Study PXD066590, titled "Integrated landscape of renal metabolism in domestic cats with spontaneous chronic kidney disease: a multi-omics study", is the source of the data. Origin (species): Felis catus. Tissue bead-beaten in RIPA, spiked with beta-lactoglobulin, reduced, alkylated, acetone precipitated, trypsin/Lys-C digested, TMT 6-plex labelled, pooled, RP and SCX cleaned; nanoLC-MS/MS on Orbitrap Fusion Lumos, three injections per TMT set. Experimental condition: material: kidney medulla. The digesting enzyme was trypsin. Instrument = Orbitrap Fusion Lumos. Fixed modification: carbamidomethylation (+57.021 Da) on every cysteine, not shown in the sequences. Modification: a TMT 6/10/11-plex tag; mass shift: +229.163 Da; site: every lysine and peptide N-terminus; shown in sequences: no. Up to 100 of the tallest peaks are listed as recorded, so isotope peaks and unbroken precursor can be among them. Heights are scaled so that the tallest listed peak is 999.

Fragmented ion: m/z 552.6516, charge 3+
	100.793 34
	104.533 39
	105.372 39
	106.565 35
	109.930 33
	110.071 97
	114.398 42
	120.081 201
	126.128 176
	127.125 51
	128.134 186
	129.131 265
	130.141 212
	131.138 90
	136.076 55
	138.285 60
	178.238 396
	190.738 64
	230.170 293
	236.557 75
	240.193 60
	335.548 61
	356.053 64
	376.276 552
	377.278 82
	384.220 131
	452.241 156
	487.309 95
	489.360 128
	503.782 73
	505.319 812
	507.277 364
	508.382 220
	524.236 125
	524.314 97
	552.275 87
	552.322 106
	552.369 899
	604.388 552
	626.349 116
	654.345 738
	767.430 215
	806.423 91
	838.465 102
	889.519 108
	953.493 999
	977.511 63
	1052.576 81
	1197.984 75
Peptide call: YNFIADVVEK
Assignment confidence: 99%
Calculated mass: 1654.9336 Da | Explained intensity: 65% | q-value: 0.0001 | Stretches of unproven order: Y1-N2
Annotation: immonium F at 120.081 | reporter ion at 126.128 | reporter ion at 127.125 | reporter ion at 128.134 | reporter ion at 129.131 | reporter ion at 130.141 | reporter ion at 131.138 | immonium Y at 136.076 | tag ion at 230.170 | y1 at 376.276 | y1 isotope at 377.278 | y2-H2O at 487.309 | y2 at 505.319 | b2 at 507.277 | y3 at 604.388 | a3 at 626.349 | b3 at 654.345 | b4 at 767.430 | b5 at 838.465 | y6 at 889.519 | b6 at 953.493